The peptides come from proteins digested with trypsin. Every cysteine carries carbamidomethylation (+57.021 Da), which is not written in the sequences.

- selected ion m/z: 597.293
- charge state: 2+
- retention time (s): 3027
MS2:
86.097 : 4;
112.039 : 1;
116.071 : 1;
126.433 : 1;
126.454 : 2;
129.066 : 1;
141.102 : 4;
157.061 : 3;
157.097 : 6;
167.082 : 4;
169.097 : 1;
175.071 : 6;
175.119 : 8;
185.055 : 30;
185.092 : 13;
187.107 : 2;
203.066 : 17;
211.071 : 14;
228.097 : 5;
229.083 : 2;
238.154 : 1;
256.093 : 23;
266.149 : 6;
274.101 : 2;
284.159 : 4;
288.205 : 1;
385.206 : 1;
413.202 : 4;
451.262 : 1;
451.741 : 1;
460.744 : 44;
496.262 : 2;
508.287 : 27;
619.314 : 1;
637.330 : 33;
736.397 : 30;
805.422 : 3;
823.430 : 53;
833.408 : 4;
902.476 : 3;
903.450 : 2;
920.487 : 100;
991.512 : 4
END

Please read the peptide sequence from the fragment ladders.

From precursor m/z 597.293 and charge 2+, the neutral mass comes to 1192.571 Da.

y series read C-terminus first; origin at water plus a proton (19.018):
y1 175.119: +156.101 = R
y2 288.205: +113.086 = L/I
y3 451.262: +163.057 = Y
y4 508.287: +57.025 = G
y5 637.330: +129.043 = E
y6 736.397: +99.067 = V
y7 823.430: +87.033 = S
y8 920.487: +97.057 = P
y9 991.512: +71.025 = A
From the last y ion to the intact peptide (MH+): 202.07 = maybe A + M, or D + S; order not shown

b ladder as read from the N-terminus, with a proton (1.007) as the base:
b2 203.066: +202.059 = maybe A + M, or D + S; order not shown
b3 274.101: +71.035 = A

Together the steps give [202.059]APSVEGYLR, with each open stretch written as its mass. Leu and Ile weigh the same, so both are written L.

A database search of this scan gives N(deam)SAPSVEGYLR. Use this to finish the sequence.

202.059: N(deam)S, 202.059 by calculation
The peptide's calculated mass is 1192.572 Da.

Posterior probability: 0.98
Interpreted peaks:
- 175.119: y(1)
- 288.205: y(2)
- 451.262: y(3)
- 508.287: y(4)
- 637.330: y(5)
- 736.397: y(6)
- 823.430: y(7)
- 920.487: y(8)
- 460.744: y(8)++
- 991.512: y(9)
- 496.262: y(9)++
- 203.066: b(2)
- 274.101: b(3)
- 619.314: y(5)-H2O
- 805.422: y(7)-H2O
- 902.476: y(8)-H2O
- 903.450: y(8)-NH3
- 451.741: y(8)-H2O++
- 185.055: b(2)-H2O
- 256.093: b(3)-H2O
- 175.071: a(2)
- 141.102: int(AP-CO)
- 157.097: int(PS-CO)
- 167.082: int(PS-H2O)
- 169.097: int(AP)
- 185.092: int(PS)
- 187.107: int(SV)
- 266.149: int(PSV-H2O)
- 284.159: int(PSV)
- 413.202: int(PSVE)
- 86.097: imm. L/I